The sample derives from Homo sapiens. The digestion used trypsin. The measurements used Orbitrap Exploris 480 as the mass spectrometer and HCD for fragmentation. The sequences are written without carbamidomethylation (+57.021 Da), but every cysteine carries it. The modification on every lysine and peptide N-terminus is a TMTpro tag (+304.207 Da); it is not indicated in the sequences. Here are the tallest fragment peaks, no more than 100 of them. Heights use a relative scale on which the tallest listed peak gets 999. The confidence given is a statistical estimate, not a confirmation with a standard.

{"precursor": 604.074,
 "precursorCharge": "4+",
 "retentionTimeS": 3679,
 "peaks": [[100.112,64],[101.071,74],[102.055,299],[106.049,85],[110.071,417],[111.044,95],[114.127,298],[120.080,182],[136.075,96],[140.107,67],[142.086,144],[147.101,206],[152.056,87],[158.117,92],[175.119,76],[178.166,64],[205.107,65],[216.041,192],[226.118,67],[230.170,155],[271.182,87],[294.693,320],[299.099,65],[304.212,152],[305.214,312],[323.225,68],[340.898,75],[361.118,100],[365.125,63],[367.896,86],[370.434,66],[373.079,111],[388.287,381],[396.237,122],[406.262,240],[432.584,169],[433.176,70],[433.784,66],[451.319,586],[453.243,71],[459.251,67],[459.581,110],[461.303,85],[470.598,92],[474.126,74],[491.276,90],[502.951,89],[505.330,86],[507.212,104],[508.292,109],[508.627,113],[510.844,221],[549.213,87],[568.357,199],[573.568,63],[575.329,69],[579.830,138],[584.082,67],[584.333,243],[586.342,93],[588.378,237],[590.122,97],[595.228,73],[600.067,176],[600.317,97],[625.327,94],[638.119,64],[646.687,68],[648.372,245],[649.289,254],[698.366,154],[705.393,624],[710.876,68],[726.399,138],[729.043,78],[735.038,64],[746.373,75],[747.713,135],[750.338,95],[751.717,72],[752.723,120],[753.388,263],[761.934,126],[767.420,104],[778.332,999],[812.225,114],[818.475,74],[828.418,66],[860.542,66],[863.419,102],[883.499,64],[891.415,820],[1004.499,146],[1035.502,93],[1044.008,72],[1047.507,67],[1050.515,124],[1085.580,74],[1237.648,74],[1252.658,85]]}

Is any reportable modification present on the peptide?
Yes: phosphorylation on Y2.

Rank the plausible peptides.
TY[Phospho]ELLNCDKHK
Confidence in the match: confident

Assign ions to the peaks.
{"102.055": "imm. E", "110.071": "imm. H", "136.075": "imm. Y", "216.041": "imm. Y(ph)", "294.693": "y2++", "305.214": "whole tag", "340.898": "y3+++", "373.079": "Y[Phospho]E internal", "406.262": "b1", "432.584": "y5+++", "451.319": "y1", "470.598": "y6+++", "508.292": "y7+++", "508.627": "y7+++ iso1", "510.844": "y3++", "568.357": "y4++", "588.378": "y2", "648.372": "y5++", "649.289": "b2", "705.393": "y6++", "750.338": "a3", "761.934": "y7++", "778.332": "b3", "818.475": "y8++", "863.419": "a4", "891.415": "b4", "1004.499": "b5"}

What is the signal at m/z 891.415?
m/z 891.415 is identified as b4, representing the first 4 residues (TYEL), charge 1+.

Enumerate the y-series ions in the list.
y1, y2, y3, y4, y5, y6, y7 and y8.

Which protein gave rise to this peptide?
Ribosomal RNA small subunit methyltransferase NEP1 (EMG1, Q92979), residues 60 to 70.